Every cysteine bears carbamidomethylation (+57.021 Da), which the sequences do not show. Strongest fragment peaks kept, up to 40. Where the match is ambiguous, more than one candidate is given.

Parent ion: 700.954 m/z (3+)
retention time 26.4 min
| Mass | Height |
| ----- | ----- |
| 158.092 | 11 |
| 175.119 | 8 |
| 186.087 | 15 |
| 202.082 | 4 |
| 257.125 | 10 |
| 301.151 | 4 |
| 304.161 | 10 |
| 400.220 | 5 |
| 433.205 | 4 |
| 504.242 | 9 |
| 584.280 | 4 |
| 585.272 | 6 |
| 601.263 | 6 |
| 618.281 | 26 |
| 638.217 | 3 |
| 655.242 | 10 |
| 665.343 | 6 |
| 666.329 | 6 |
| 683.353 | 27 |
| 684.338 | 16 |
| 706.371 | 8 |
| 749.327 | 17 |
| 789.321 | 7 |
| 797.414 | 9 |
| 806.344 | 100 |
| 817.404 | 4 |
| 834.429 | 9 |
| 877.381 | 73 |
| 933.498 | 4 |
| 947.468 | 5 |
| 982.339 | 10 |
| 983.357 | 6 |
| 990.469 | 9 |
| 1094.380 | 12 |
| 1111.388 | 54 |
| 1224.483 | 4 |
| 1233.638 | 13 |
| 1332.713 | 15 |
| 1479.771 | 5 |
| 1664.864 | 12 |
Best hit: SNGSGHDPDDELAGMNAEER (99%)
Modifications: none; Formula: C81H125N27O37S; Calculated mass: 2099.8450 Da; Matched intensity: 69%; Backbone bonds with an ion: 12 of 19; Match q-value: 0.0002; Source protein: Glc8 protein (SMACR_07952, A0A8S8ZSQ0); Position in protein: 238-257; Neutral mass: 2099.840 Da; Order taken from the database: S1-N2, G3-D7, P8-D10
Annotated peaks:
y_7: 806.34
y_8: 877.38
b_11: 1111.39
y_5: 618.28
y_6: 749.33
int NA: 186.09
b_11-NH3: 1094.38
y_1-NH3: 158.09
b_10: 982.34
y_2: 304.16
b_7: 655.24
y_4: 504.24
y_9: 990.47
y_1: 175.12
y_7-NH3: 789.32
y_5-NH3: 601.26
b_12: 1224.48
y_3: 433.21
b_2: 202.08
b_7-NH3: 638.22

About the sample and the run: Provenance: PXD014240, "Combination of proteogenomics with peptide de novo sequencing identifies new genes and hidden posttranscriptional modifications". The origin of the sample is Sordaria macrospora. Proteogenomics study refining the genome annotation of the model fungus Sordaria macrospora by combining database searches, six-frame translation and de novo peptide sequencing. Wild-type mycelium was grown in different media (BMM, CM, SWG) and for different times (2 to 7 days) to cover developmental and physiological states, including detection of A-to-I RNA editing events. Sample details: strain: R19027 (wild type); genotype: wild type; genome: PRJNA391581; material: mycelium; time: 7 days; medium: BMM liquid medium; method: trypsin digestion, pH 8. The proteins had been digested by trypsin.